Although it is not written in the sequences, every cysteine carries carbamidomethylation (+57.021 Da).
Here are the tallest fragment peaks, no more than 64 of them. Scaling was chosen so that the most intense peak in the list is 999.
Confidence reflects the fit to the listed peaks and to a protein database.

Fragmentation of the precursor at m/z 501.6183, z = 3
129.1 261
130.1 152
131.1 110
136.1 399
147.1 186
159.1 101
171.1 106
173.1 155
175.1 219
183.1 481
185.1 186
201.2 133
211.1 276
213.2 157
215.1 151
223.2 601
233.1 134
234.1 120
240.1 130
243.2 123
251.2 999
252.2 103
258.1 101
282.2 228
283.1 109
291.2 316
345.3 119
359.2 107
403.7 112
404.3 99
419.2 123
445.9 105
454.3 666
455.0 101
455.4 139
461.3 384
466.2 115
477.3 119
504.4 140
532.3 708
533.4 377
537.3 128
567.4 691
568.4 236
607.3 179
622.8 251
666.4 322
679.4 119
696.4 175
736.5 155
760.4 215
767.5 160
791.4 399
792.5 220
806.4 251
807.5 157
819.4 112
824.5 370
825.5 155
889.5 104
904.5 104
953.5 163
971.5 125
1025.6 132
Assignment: HIPLAFGTVLYGSK [almost certain]
Mods: none
Elemental formula: C72H111N17O18
Explained intensity: 53%
Bonds covered: 10 of 13
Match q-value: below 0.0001
Species: Nitrosopumilus maritimus
Order not fixed by the main ion series: H1-I2, P3-L4, G12-S13
Fragment matches: 129.1 = y1-H2O, 136.1 = imm(Y), 147.1 = y1, 223.2 = a2, 233.1 = b2-H2O, 251.2 = b2, 291.2 = y3, 419.2 = b8^2, 454.3 = y4, 461.3 = b4, 504.4 = a5, 532.3 = b5, 567.4 = y5, 568.4 = y5 isotope, 666.4 = y6, 679.4 = b6, 736.5 = b7, 767.5 = y7, 819.4 = b8-H2O, 824.5 = y8, 825.5 = y8 isotope, 953.5 = y9-H2O, 971.5 = y9, 1025.6 = y10-NH3

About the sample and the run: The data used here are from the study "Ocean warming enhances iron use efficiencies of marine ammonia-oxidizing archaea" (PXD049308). Organism(s): Nitrosopumilus maritimus SCM1. Sample conditions: strain: SCM1; material: whole cells; medium: trace metal clean medium with 1 mM ammonia. Enzyme used for proteolysis: trypsin. Measurements were performed with Orbitrap Fusion as the instrument. Low-resolution MS/MS; allow 0.5 m/z on fragment masses.